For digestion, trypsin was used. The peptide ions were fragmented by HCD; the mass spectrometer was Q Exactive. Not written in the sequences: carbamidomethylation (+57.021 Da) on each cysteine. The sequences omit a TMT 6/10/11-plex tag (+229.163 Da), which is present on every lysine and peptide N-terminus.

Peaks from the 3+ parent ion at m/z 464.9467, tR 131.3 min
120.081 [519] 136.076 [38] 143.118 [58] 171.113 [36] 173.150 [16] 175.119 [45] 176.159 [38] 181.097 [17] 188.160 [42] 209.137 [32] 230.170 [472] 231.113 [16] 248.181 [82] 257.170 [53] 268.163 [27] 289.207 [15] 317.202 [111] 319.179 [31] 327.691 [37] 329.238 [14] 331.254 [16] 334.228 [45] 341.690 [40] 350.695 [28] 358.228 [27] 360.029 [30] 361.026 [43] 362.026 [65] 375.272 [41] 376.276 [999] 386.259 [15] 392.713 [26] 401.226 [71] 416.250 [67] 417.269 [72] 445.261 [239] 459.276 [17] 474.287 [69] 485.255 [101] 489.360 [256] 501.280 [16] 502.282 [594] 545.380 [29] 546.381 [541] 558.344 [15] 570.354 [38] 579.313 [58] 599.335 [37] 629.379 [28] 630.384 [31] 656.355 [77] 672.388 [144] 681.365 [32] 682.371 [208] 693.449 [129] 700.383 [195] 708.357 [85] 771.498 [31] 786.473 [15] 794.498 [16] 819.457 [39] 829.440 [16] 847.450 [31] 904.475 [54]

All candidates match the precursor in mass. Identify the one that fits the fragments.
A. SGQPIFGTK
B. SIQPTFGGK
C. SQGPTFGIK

C, that is, SQGPTFGIK.

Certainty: 0.99
Annotation: 376.28 y1, 502.28 b3, 546.38 y3, 120.08 immonium F, 230.17 cleaved tag, 489.36 y2, 445.26 b2, 682.37 b5-H2O, 700.38 b5, 672.39 a5, 693.45 y4, 317.20 b1, 485.26 b3-NH3, 417.27 a2, 474.29 a3, 143.12 GI-CO internal, 904.48 b7, 819.46 a6, 599.34 b4, 171.11 GI internal, 847.45 b6, 459.28 p-NH3^3+, 829.44 b6-H2O, 794.50 y5, 289.21 a1